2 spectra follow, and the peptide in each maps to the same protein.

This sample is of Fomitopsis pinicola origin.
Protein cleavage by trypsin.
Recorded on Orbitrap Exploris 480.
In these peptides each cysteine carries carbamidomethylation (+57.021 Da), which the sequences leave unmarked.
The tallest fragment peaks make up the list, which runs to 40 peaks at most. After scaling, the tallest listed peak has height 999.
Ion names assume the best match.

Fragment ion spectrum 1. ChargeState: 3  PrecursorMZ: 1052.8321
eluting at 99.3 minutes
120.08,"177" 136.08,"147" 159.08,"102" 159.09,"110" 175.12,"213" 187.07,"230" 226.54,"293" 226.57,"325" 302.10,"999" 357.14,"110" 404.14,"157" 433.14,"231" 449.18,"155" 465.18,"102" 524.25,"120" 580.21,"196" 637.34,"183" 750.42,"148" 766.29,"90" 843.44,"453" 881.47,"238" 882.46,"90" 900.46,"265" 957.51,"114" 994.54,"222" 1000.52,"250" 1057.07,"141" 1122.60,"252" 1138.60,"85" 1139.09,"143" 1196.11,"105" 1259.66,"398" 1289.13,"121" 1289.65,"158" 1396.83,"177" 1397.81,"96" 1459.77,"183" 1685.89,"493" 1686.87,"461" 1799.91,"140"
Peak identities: 175.12 (y1); 524.25 (y4); 637.34 (y5); 750.42 (y6); 881.47 (y7); 994.54 (y8); 1122.60 (y9); 1259.66 (y10); 1459.77 (y12); 1685.89 (y14); 843.44 (y14^2+); 1799.91 (y15); 900.46 (y15^2+); 1000.52 (y17^2+); 1057.07 (y18^2+); 1138.60 (y19^2+); 1196.11 (y20^2+); 1289.13 (y21^2+); 187.07 (b2); 302.10 (b3); 433.14 (b4); 580.21 (b5); 766.29 (b6); 159.08 (a2); 449.18 (internal FWD); 465.18 (internal WDY); 120.08 (imm(F)); 136.08 (imm(Y)); 159.09 (imm(W)); 1139.09 (y19^2+ M+1)
Putative IDs:
1. DADMFWDYLSLNPESIHQIMILFSDR [0.99]

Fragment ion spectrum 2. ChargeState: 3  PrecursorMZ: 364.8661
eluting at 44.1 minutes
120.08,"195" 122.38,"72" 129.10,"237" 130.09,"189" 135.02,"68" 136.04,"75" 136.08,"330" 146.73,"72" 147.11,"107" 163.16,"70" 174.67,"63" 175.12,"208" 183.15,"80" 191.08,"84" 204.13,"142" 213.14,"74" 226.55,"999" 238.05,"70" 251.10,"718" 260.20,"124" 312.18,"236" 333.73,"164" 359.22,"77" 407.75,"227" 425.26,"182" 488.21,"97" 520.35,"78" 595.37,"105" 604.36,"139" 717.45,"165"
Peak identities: 147.11 (y1); 204.13 (y2); 604.36 (y5); 717.45 (y6); 359.22 (y6^2+); 407.75 (y7^2+); 129.10 (y1-H2O); 130.09 (y1-NH3); 251.10 (a2); 120.08 (imm(F)); 136.08 (imm(Y))
Putative IDs:
1. DYPLRPFGK [0.99]

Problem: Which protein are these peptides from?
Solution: Catalase (FOMPIDRAFT_1147363, S8E811, Fomitopsis schrenkii).

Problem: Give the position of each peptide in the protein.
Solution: DADMFWDYLSLNPESIHQIMILFSDR (166-191), DYPLRPFGK (295-303).

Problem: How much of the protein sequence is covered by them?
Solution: In residues: 35 of 512, or 7%.